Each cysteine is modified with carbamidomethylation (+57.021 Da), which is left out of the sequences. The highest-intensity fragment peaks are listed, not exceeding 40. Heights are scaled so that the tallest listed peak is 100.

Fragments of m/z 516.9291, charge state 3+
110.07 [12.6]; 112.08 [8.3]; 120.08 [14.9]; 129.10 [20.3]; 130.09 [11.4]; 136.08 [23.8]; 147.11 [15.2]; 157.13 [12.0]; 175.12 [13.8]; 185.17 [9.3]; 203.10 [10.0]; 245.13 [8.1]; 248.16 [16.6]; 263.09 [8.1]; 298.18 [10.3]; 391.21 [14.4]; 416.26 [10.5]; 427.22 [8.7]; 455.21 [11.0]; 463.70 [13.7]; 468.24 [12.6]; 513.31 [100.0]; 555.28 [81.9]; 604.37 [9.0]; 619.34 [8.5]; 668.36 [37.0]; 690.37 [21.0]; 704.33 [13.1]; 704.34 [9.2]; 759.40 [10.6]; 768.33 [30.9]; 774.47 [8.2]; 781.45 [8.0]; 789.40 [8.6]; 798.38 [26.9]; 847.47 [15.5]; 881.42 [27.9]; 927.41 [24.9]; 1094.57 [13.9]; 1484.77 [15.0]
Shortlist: {"M(+15.99)GLHPSEIISGYTK": "99%"}
Elemental formula: C68H109N17O22S
Theoretical neutral mass: 1547.7654 Da
Precursor mass error: +0.1 ppm
Intensity explained: 48%
Backbone bonds with an ion: 7 of 13
Taxon: Arabidopsis thaliana
Precursor neutral mass: 1547.765 Da
Peaks accounted for: 110.07 = H immonium | 129.10 = y1-H2O | 130.09 = y1-NH3 | 136.08 = Y immonium | 147.11 = y1 | 248.16 = y2 | 391.21 = b4-CH4SO | 427.22 = internal-PSEI | 455.21 = b4 | 468.24 = y4 | 555.28 = y5 | 668.36 = y6 | 704.34 = b7-CH4SO | 768.33 = b7 | 781.45 = y7 | 881.42 = b8 | 1094.57 = y10

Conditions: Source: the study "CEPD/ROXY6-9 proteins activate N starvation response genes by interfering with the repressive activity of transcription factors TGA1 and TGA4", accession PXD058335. Sample origin: Arabidopsis thaliana. Conditions of this sample: strain: Col-0; material: root; treatment: biotin 150 µM, 1 h; extract: streptavidin pull-down of biotinylated proteins. The protease here was trypsin. Acquisition was done on Q Exactive HF. The software merged each recognised isotope cluster into one peak at charge 1.